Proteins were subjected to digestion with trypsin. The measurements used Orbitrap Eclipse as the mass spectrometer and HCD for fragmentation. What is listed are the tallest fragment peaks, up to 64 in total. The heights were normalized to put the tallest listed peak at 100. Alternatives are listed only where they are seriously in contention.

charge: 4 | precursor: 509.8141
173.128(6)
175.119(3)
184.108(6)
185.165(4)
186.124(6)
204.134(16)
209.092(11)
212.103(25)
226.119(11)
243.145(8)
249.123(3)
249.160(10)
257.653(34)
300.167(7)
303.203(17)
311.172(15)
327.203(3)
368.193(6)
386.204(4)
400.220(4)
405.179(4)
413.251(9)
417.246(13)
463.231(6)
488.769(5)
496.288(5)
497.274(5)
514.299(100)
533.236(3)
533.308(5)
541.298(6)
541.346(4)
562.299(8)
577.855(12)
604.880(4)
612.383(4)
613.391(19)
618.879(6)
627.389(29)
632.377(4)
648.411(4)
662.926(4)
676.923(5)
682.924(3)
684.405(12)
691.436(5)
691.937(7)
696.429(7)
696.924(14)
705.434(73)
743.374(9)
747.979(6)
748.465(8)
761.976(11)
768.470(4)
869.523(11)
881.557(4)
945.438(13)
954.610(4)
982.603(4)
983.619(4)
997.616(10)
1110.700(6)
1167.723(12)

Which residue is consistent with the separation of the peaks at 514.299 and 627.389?
The separation is 113.090, consistent with leucine or isoleucine (L/I) at residue mass 113.084.

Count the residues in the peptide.
20 residues long.

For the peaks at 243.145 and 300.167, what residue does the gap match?
The interval measures 57.022 and matches glycine (G), residue mass 57.021.

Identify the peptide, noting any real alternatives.
NKGIKTSIRVGVVGIPNVGK
Certainty: near certain

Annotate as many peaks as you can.
184.108: internal PN-CO, 186.124: y2-H2O+, 204.134: y2+, 212.103: internal PN, 226.119: b2-NH3+, 243.145: b2+, 257.653: y5++, 300.167: b3+, 303.203: y3+, 311.172: internal PNV, 368.193: internal PNVG, 400.220: y4-NH3+, 413.251: b4+, 417.246: y4+, 497.274: y5-NH3+, 514.299: y5+, 541.346: b5+, 577.855: b11++, 618.879: b12-NH3++, 627.389: y6+, 676.923: b13++, 684.405: y7+, 696.429: b14-H2O++, 696.924: b14-NH3++, 705.434: b14++, 761.976: b15++